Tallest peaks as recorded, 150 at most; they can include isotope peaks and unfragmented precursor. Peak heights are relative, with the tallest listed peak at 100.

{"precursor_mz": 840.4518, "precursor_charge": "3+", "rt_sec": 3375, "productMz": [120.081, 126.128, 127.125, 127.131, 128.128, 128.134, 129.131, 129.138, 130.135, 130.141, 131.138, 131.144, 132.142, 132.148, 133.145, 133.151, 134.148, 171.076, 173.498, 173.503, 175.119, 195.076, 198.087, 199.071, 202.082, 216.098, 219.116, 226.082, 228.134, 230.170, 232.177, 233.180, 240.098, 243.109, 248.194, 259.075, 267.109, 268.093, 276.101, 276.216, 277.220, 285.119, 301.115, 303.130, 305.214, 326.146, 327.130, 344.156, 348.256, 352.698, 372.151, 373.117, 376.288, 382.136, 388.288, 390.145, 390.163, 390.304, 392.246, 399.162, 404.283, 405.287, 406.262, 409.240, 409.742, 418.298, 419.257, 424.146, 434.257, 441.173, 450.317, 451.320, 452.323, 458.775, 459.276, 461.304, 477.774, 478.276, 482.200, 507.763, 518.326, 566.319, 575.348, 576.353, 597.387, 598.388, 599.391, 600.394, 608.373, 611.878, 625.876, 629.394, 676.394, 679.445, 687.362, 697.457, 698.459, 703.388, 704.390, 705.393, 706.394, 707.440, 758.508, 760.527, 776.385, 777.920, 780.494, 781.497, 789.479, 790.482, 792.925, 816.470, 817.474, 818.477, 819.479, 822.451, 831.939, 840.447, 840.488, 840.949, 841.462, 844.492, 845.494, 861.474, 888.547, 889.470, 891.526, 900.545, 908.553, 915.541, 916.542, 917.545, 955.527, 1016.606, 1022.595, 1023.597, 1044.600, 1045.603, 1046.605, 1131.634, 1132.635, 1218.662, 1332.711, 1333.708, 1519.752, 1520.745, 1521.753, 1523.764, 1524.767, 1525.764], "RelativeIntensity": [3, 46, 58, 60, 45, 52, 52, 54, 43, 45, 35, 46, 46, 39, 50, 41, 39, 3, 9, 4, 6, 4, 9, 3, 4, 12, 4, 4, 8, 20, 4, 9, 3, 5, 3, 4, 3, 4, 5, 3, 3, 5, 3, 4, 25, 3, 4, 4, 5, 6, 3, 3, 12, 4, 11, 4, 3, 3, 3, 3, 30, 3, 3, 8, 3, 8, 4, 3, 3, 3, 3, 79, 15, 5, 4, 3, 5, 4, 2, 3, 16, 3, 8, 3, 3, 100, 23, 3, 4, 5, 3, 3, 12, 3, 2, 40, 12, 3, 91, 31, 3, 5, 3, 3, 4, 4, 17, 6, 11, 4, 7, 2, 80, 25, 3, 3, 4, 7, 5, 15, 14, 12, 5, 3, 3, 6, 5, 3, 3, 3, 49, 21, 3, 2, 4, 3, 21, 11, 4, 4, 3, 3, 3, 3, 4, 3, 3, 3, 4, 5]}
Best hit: (+304.21)-VNGEIVQSSNTNQM(+15.99)VFK(+304.21), confident
Calculated mass: 2518.3347 Da
Precursor mass error: -0.4 ppm
Intensity explained: 83%
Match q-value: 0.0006
Species: Rattus norvegicus
Marked peaks: 120.08: imm. F, 126.13: reporter, 127.13: reporter, 127.13: reporter, 128.13: reporter, 128.13: reporter, 129.13: reporter, 129.14: reporter, 130.14: reporter, 130.14: reporter, 131.14: reporter, 131.14: reporter, 132.14: reporter, 132.15: reporter, 133.15: reporter, 133.15: reporter, 134.15: reporter, 198.09: QS-H2O internal, 202.08: SN internal, 216.10: QS internal, 228.13: VQ internal, 243.11: NQ internal, 276.10: QM(+15.99) internal, 285.12: QSS-H2O internal, 301.12: NGE internal, 303.13: QSS internal, 305.21: tag ion, 326.15: TNQ-H2O internal, 344.16: TNQ internal, 376.29: a1, 390.15: NQM(+15.99) internal, 390.16: SSNT internal, 404.28: b1, 405.29: b1 isotope, 451.32: y1, 452.32: y1 isotope, 518.33: b2, 575.35: b3, 576.35: b3 isotope, 598.39: y2, 599.39: y2 isotope, 600.39: y2 2nd isotope, 676.39: a4, 679.45: y3-H2O, 687.36: b4-NH3, 697.46: y3, 698.46: y3 isotope, 704.39: b4, 705.39: b4 isotope, 706.39: b4 2nd isotope, 780.49: y4-CH4SO, 781.50: y4-CH4SO isotope, 789.48: a5, 790.48: a5 isotope, 817.47: b5, 818.48: b5 isotope, 819.48: b5 2nd isotope, 840.45: precursor+++, 844.49: y4, 845.49: y4 isotope, 888.55: a6, 908.55: y5-CH4SO, 916.54: b6, 917.55: b6 isotope, 955.53: y5-NH3, 1016.61: a7, 1022.60: y6-CH4SO, 1023.60: y6-CH4SO isotope, 1044.60: b7, 1045.60: b7 isotope, 1046.61: b7 2nd isotope, 1131.63: b8, 1132.64: b8 isotope, 1218.66: b9, 1332.71: b10, 1333.71: b10 isotope

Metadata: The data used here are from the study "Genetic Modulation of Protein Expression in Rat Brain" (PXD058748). The sample material stems from Rattus norvegicus. Conditions of this sample: material: whole brain. Proteolytic enzyme: trypsin. Acquisition: HCD on Orbitrap Fusion.